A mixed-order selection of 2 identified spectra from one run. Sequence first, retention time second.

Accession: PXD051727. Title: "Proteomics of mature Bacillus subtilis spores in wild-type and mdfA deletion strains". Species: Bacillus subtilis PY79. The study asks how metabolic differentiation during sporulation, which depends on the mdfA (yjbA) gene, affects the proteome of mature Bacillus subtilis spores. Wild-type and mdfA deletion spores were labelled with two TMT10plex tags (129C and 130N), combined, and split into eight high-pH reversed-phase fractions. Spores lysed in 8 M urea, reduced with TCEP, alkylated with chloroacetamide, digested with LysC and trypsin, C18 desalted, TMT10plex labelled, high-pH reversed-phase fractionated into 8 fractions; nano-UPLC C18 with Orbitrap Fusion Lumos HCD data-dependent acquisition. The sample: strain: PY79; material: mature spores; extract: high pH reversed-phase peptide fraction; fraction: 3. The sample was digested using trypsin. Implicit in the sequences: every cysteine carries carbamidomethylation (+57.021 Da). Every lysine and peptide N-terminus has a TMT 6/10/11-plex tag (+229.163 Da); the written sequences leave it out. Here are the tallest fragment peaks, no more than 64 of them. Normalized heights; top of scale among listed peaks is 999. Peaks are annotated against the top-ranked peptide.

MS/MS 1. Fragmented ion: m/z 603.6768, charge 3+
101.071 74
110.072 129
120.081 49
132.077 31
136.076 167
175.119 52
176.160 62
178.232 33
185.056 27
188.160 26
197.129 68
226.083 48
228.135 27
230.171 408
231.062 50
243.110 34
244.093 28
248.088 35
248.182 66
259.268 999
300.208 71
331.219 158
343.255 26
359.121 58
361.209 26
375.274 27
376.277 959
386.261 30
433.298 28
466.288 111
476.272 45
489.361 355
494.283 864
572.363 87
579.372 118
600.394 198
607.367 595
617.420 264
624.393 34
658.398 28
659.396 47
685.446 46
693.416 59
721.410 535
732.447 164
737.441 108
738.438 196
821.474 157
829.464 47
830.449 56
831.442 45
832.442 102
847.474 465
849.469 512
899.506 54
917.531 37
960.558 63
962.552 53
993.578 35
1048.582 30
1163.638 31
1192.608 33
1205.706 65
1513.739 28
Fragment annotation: {"376.277": "y1", "489.361": "y2", "617.420": "y3", "732.447": "y4", "847.474": "y5", "960.558": "y6", "331.219": "b1", "494.283": "b2", "607.367": "b3", "721.410": "b4", "849.469": "b5", "962.552": "b6", "1192.608": "b8", "600.394": "y3-NH3", "829.464": "y5-H2O", "830.449": "y5-NH3", "476.272": "b2-H2O", "832.442": "b5-NH3", "466.288": "a2", "579.372": "a3", "693.416": "a4", "821.474": "a5", "228.135": "internal-IN", "231.062": "internal-N[Deamidated]D", "243.110": "internal-NQ", "244.093": "internal-DQ", "359.121": "internal-N[Deamidated]DQ", "101.071": "imm Q", "136.076": "imm Y", "230.171": "tag ion"}
Top candidate: TYINQLN[Deamidated]DQIK - confident
Elution time: 60.8 minutes

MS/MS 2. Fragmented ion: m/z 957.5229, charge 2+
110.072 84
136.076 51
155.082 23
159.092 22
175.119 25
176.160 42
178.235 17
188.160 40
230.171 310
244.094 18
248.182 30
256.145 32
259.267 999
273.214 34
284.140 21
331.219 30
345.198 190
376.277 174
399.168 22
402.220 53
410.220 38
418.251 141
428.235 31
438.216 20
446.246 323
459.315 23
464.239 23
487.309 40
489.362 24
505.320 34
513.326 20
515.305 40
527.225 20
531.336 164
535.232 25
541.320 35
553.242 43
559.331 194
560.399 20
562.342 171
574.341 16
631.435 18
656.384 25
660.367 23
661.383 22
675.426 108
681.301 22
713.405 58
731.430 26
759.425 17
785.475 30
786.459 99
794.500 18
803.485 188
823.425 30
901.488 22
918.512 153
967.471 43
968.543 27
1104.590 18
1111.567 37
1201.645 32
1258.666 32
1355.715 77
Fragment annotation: {"376.277": "y1", "505.320": "y2", "562.342": "y3", "675.426": "y4", "803.485": "y5", "918.512": "y6", "1104.590": "y7", "1201.645": "y8", "1258.666": "y9", "1355.715": "y10", "345.198": "b1", "446.246": "b2", "559.331": "b3", "656.384": "b4", "713.405": "b5", "1111.567": "b8", "487.309": "y2-H2O", "785.475": "y5-H2O", "786.459": "y5-NH3", "901.488": "y6-NH3", "428.235": "b2-H2O", "541.320": "b3-H2O", "418.251": "a2", "531.336": "a3", "155.082": "internal-PG", "244.094": "internal-N[Deamidated]Q", "256.145": "internal-PW-CO", "284.140": "internal-PW", "399.168": "internal-PWN[Deamidated]", "438.216": "internal-PGPW", "527.225": "internal-PWN[Deamidated]Q", "553.242": "internal-PGPWN[Deamidated]", "681.301": "internal-PGPWN[Deamidated]Q", "159.092": "imm W", "230.171": "tag ion"}
Top candidate: DTLPGPWN[Deamidated]QIGEK - confident
Elution time: 78.3 minutes